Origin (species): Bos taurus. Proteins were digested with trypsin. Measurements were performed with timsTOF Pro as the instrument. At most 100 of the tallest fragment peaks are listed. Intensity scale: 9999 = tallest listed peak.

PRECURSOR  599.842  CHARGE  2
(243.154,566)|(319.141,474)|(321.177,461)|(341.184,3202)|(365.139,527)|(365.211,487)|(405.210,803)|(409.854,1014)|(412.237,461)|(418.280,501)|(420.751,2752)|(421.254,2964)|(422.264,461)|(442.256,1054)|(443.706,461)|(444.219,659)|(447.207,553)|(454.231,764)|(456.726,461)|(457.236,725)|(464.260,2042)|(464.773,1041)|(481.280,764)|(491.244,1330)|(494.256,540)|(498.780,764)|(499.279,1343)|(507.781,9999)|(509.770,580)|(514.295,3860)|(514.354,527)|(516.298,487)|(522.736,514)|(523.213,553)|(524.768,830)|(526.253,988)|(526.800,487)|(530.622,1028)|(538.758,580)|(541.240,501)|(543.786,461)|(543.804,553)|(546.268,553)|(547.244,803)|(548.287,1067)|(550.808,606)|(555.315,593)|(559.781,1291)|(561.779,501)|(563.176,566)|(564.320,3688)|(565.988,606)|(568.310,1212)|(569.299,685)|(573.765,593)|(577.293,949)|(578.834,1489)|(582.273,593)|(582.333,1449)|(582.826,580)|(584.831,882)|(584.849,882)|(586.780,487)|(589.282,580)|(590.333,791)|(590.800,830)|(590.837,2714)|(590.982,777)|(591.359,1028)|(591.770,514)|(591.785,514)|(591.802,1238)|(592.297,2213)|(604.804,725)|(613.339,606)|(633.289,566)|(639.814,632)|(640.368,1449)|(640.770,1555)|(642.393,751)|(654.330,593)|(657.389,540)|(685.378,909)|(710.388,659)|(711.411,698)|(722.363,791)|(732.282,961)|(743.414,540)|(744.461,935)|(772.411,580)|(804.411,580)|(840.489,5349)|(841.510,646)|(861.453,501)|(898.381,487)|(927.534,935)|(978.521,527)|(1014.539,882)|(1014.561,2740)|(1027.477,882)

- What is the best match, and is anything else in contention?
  {"ALSSPTKPIER": 0.99}

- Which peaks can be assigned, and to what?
  341.184 -> b4-H2O; 412.237 -> y7-NH3 2+; 420.751 -> y7 2+; 421.254 -> y7 2+ iso1; 464.260 -> y8 2+; 498.780 -> y9-H2O 2+; 499.279 -> y9-NH3 2+; 507.781 -> y9 2+; 514.295 -> y4; 555.315 -> y10-H2O 2+; 564.320 -> y10 2+; 590.837 -> precursor-H2O 2+; 642.393 -> y5; 657.389 -> a7; 685.378 -> b7; 840.489 -> y7; 927.534 -> y8; 1014.561 -> y9

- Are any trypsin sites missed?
  Count: 0.

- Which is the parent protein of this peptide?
  Proteasome subunit beta type-10 (PSMB10, Q3T0T1), residues 227 to 237 (other genes whose proteins hold it: 1).

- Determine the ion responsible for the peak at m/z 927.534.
  m/z: 927.534 | Ion: y8 | Description: the last 8 residues (SPTKPIER), charge 1+